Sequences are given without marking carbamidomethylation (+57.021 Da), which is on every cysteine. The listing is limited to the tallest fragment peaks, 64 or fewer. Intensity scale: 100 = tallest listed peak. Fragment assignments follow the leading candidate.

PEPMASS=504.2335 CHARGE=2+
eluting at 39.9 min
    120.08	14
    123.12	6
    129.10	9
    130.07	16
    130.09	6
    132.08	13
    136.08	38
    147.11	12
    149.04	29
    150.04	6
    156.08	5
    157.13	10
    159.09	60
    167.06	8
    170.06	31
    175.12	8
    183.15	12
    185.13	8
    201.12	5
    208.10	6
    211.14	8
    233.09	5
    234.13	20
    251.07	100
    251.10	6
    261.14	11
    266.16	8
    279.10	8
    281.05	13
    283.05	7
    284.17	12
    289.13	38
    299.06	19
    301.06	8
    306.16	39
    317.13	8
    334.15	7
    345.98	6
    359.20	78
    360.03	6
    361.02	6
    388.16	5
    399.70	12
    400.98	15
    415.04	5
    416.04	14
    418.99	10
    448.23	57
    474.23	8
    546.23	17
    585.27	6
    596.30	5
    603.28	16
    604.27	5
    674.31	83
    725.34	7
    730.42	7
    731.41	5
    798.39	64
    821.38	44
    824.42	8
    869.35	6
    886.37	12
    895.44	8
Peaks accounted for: y1 +R 175.12, y3 +PS 359.20, y4 +D 474.23, y5 +E 603.28, y6 +A 674.31, y7 +F 821.38, b2 +WF 334.15, y5-H2O 585.27, a2 306.16, immonium F 120.08, immonium W 159.09
Peptide matches:
* WFAEDPSR - secure, 99%
Modifications: none
Mass error: +1.6 ppm
Cleavages seen: 6 of 7
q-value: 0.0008
Source protein: Beta-hexosaminidase (AO090005000639, Q2URY6)
Residues: 361-368
Order not shown by the fragments: P6-S7

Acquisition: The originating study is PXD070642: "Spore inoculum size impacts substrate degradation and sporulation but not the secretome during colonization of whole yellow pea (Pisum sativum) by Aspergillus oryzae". The study's record names Lathyrus oleraceus and Aspergillus oryzae RIB40. Sample details: material: aqueous extract of colonized pea; time: 7 days; medium: whole yellow pea (solid-state fermentation). Peptides were generated by digestion with trypsin. Instrument used: Orbitrap Exploris 480.